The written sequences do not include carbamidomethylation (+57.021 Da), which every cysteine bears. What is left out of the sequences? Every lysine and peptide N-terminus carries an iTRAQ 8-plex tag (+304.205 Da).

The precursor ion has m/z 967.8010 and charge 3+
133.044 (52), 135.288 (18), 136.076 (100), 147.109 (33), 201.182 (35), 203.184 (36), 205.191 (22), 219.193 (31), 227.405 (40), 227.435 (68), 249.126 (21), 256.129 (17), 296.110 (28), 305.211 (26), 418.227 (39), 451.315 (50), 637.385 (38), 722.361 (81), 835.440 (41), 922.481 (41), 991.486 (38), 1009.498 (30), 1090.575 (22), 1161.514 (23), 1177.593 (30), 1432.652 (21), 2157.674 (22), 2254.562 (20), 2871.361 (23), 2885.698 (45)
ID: SESNLSSVCYIFESNNEGEK
Reliability: 90%
Chemical formula: C109[13C]14H193N31[15N]2O45S
Monoisotopic mass: 2900.3959 Da
Precursor error: -5.1 ppm
Bond coverage: 6 of 19
Precursor neutral mass: 2900.381 Da
Ions assigned: Imm-C(cam) = 133.044; Imm-Y = 136.076; cleaved tag = 305.211; y1 = 451.315; y3 = 637.385; b4 = 722.361; b5 = 835.440; b6 = 922.481; b7-H2O = 991.486; b7 = 1009.498; b8-H2O = 1090.575

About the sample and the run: Taxonomy: Capra hircus. Experimental condition: strain: Anhui white goat; material: ovary; itraq mix: prepubertal and pubertal ovaries. Proteins were proteolysed with trypsin. The spectra were recorded on Q Exactive HF.